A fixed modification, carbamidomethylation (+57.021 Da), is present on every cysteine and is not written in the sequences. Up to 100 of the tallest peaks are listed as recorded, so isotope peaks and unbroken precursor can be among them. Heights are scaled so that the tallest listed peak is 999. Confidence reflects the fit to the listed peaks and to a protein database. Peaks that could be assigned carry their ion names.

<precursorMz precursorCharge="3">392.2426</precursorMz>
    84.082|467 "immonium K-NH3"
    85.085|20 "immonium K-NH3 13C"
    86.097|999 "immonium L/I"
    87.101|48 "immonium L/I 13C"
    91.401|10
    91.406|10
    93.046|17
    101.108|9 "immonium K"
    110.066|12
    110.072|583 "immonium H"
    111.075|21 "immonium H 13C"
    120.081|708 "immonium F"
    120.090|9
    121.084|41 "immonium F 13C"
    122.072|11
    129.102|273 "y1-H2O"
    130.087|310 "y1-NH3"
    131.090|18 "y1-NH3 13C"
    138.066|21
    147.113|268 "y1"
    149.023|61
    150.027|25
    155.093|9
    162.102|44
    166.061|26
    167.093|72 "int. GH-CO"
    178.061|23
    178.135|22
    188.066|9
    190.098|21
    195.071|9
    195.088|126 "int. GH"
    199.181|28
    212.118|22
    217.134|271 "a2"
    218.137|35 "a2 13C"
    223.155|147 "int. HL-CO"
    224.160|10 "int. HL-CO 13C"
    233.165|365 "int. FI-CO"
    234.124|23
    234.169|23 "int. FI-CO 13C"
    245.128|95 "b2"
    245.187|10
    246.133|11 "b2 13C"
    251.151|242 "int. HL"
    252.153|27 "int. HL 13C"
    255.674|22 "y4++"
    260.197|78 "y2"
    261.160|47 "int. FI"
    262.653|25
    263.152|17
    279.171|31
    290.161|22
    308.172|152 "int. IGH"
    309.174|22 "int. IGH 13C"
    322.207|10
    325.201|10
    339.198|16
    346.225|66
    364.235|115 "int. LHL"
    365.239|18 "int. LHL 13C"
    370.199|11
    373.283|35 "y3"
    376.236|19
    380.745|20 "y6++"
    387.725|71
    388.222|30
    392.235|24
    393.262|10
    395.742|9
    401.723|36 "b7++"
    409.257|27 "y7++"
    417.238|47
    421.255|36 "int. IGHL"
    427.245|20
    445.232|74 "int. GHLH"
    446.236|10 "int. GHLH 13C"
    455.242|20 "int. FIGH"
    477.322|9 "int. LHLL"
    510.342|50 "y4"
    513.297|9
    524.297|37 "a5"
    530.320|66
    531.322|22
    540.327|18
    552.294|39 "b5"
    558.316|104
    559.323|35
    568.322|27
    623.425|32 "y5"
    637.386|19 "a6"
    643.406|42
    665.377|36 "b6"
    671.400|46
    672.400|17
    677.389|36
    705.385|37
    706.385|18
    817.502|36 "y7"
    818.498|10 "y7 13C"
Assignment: PFIGHLHLLK
ID confidence: 99%
Modifications: none | Monoisotopic mass: 1173.7022 Da | Error: +3.2 ppm | Share of listed intensity explained: 82% | Bonds covered: 8 of 9 | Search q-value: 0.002 | Precursor neutral mass: 1173.706 Da | Cleavage: one end was not made by the enzyme

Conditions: Source species: Glycine max. Sample conditions: strain: Williams 82; material: stem; genotype: GmIFS2-YFP transgenic; treatment: Sclerotinia sclerotiorum infection; extract: anti-GFP co-immunoprecipitation. Cleavage enzyme: trypsin. Analysis was carried out on Q Exactive.